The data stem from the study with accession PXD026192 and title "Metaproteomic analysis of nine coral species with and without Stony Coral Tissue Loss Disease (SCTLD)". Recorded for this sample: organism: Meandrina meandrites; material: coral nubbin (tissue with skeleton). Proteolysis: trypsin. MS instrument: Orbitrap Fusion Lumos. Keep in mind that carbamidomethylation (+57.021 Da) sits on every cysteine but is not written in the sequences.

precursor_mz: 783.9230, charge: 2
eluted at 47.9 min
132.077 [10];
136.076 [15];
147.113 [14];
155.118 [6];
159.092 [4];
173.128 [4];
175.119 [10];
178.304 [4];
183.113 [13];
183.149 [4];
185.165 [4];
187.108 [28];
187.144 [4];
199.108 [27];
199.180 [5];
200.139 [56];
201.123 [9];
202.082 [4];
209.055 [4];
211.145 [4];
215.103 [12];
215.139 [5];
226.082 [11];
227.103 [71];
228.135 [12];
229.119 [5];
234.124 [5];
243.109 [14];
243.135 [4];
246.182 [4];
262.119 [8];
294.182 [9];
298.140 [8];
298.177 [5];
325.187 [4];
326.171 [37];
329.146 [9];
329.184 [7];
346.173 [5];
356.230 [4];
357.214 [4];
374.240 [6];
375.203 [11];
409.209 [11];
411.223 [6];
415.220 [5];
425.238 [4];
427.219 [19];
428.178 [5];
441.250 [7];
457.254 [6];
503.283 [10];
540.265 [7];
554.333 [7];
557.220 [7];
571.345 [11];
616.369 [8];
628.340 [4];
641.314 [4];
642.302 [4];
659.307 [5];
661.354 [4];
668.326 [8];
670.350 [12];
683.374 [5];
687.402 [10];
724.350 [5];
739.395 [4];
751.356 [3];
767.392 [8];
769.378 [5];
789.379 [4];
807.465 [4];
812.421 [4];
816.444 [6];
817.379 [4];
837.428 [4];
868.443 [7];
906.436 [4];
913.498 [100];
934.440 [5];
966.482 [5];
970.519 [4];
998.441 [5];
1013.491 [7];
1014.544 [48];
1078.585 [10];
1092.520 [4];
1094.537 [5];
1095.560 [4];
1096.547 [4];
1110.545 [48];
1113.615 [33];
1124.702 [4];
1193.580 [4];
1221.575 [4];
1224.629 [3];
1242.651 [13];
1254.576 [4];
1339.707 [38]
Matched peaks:
147.113,y1 +K
246.182,y2 +V
374.240,y3 +Q
503.283,y4 +E
616.369,y5 +L
687.402,y6 +A
816.444,y7 +E
913.498,y8 +P
457.254,y8^2+
1014.544,y9 +T
1113.615,y10 +V
1242.651,y11 +E
1339.707,y12 +P
670.350,y12^2+
228.135,b2 +NL
325.187,b3 +P
356.230,y3-18
357.214,y3-17
661.354,y12-18^2+
934.440,b9-17
200.139,a2
298.140,int(PEA)
298.177,int(VTP)
326.171,int(PEV)
411.223,int(PEAL)
427.219,int(PEVT)
540.265,int(PEALE)
668.326,int(PEALEQ)
Best candidate: NLPEVTPEALEQVK
Certainty: 99%
Molecular formula: C69H115N17O24
Error: +0.9 ppm
Backbone bonds with an ion: 12 of 13
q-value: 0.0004
Measured neutral mass: 1565.831 Da